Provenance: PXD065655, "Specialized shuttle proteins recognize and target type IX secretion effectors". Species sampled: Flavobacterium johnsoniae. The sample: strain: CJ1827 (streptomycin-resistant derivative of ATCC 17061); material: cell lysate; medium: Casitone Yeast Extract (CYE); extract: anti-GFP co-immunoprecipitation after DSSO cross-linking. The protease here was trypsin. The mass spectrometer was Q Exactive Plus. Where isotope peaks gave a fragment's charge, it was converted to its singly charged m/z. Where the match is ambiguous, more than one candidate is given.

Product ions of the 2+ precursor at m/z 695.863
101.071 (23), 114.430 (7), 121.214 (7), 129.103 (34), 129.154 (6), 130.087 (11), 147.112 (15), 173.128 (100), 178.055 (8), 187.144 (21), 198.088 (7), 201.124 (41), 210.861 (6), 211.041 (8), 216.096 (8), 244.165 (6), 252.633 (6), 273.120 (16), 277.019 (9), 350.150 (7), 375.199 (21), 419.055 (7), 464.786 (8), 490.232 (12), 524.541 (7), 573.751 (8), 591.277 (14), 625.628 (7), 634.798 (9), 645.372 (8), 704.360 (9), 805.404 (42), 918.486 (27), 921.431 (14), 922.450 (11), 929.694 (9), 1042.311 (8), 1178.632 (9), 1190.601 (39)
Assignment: TVSGQLTINDSQK (firm, 99%)
Modified residues: none
Elemental formula: C57H99N17O23
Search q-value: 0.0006
Organism: Flavobacterium johnsoniae
Labelled peaks: 101.07 [imm. Q] | 129.10 [y1-H2O] | 130.09 [y1-NH3] | 147.11 [y1] | 173.13 [a2] | 198.09 [internal-SQ-H2O] | 201.12 [b2] | 216.10 [internal-SQ] | 273.12 [internal-SGQ] | 591.28 [y5] | 704.36 [y6] | 805.40 [y7] | 918.49 [y8] | 1190.60 [y11]